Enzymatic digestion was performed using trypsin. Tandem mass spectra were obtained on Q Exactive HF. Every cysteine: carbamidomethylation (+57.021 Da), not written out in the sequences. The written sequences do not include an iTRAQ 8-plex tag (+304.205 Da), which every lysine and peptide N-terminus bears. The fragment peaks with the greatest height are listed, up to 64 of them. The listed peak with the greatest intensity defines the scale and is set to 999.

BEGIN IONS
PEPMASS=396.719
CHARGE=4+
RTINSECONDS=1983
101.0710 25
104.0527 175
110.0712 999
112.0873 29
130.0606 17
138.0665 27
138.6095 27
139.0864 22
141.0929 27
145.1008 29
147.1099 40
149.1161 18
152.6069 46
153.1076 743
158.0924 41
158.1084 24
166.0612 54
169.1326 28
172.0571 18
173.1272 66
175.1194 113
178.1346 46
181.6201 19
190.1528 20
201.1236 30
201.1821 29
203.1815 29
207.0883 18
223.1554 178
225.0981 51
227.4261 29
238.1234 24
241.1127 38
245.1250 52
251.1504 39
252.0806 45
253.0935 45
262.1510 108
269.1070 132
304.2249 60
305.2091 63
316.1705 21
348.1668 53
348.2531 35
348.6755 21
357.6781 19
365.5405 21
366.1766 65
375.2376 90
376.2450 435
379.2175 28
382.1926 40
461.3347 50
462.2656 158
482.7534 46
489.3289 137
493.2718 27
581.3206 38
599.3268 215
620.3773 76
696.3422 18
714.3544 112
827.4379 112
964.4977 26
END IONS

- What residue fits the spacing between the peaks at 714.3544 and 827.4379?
  The spacing of 113.0835 matches leucine or isoleucine (L/I), whose residue mass is 113.0841.

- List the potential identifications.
  ALMHIDHSLSR
Estimated confidence: 99%
Next best: none close

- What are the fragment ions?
  104.0527,Imm-M
110.0712,Imm-H
112.0873,Imm-R-NH3
158.0924,y1-NH3
173.1272,int SL-CO
175.1194,y1
201.1236,int SL
207.0883,int HS-H2O
223.1554,int HI-CO
225.0981,int HS
241.1127,int MH-CO
245.1250,y2-NH3
251.1504,int HI
253.0935,int DH
262.1510,y2
269.1070,int MH
348.2531,a1
348.6755,y6-H2O++
357.6781,y6++
366.1766,int HID
375.2376,y3
376.2450,b1
379.2175,b4++
382.1926,int LMH
461.3347,a2
462.2656,y4
482.7534,y8++
489.3289,b2
493.2718,b6++
581.3206,y5-H2O
599.3268,y5
620.3773,b3
696.3422,y6-H2O
714.3544,y6
827.4379,y7
964.4977,y8

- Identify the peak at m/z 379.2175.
  m/z 379.2175 represents b4++, namely the first 4 residues (ALMH), charge 2+.

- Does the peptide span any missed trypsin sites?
  No.

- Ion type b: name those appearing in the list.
  b1, b2, b3, b4 and b6.

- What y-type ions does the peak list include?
  y1, y2, y3, y4, y5, y6, y7 and y8.